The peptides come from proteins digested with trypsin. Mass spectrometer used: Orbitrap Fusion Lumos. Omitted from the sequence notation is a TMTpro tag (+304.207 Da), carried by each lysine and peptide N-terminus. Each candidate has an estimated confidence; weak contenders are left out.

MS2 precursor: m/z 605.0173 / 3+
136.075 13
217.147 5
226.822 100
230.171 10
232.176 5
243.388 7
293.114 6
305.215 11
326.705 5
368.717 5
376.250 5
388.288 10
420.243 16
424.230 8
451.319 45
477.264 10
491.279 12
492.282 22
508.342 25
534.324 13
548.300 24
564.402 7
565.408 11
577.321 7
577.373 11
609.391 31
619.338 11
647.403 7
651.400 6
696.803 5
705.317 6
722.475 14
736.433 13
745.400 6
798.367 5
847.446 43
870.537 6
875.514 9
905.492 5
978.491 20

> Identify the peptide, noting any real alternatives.
ADQIDMLITGK
Assignment confidence: 0.99

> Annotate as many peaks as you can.
305.22 whole tag, 376.25 b_1, 451.32 y_1, 491.28 b_2, 508.34 y_2, 609.39 y_3, 619.34 b_3, 722.48 y_4, 847.45 b_5, 978.49 b_6

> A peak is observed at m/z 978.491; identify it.
The peak at m/z 978.491 comes from b_6, that is, the first 6 residues (ADQIDM), charge 1+.

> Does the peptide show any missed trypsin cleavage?
There are none.